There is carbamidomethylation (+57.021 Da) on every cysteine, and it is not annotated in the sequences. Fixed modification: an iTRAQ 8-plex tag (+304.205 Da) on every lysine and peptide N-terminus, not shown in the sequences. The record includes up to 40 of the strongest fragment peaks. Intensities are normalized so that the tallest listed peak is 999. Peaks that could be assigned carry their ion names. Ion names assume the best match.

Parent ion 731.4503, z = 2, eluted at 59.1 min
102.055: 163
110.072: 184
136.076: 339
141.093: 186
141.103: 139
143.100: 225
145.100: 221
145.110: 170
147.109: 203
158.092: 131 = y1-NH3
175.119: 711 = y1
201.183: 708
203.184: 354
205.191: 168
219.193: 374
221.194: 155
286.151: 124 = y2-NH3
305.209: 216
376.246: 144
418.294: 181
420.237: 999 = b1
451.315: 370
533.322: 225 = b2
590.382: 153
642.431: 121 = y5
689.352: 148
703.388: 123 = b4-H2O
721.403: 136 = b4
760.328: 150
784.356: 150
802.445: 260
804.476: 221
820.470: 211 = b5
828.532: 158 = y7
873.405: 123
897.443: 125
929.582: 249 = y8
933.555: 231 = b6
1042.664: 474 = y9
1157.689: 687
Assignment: DLTSVLILQR, firm, 99%
Calculated monoisotopic mass: 1460.8869 Da | Error: -0.6 ppm | Intensity explained: 37% | Bond coverage: 7 of 9 | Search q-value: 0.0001 | Protein: Spectrin beta chain, erythrocytic (SPTB, P11277) | Position in protein: 668-677 | Species: Homo sapiens

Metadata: Species sampled: Homo sapiens. The sample: material: uterosacral ligament connective tissue. Peptides were produced with trypsin as the protease. MS instrument: Q Exactive.